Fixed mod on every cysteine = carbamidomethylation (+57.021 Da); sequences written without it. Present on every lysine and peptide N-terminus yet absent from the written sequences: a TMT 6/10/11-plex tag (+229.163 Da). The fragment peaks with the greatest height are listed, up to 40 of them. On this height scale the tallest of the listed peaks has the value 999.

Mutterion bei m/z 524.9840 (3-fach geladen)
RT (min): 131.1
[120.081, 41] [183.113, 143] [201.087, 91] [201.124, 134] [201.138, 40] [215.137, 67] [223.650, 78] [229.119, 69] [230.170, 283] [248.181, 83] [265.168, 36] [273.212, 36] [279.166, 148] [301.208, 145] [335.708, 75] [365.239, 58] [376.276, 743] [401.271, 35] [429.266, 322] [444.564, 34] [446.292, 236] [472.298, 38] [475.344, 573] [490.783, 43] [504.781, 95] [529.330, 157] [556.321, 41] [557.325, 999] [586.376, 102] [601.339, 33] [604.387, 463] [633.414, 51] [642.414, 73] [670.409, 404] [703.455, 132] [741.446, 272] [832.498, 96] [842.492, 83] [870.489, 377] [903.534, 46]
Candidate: AQQLAEVEVK - almost certain
Modified residues: only the fixed ones; Molecular formula: C64[13C]8H123N15[15N]2O21; Calculated mass: 1571.9289 Da; Explained intensity: 81%; Bond coverage: 9 of 9; From protein: Major vault protein (MVP, Q14764); Organism: Homo sapiens; Measured neutral mass: 1571.930 Da
Peak labels: 201.087 = internal AE, 201.124 = internal EV-CO, 229.119 = internal EV, 230.170 = whole tag, 273.212 = a1, 301.208 = b1, 376.276 = y1, 401.271 = a2, 429.266 = b2, 475.344 = y2, 529.330 = a3, 557.325 = b3, 586.376 = y3-H2O, 604.387 = y3, 642.414 = a4, 670.409 = b4, 703.455 = y4, 741.446 = b5, 832.498 = y5, 842.492 = a6, 870.489 = b6, 903.534 = y6

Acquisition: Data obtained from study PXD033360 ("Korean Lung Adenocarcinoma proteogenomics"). organism=Homo sapiens. Sample details: material: lung tissue; clinical group: never-smoker lung adenocarcinoma without EGFR or ALK alteration; extract: tryptic peptides, high-pH reversed-phase fraction, global proteome; fraction: 10. The digesting enzyme was trypsin. Mass spectrometer: Q Exactive. Fragmentation method: HCD.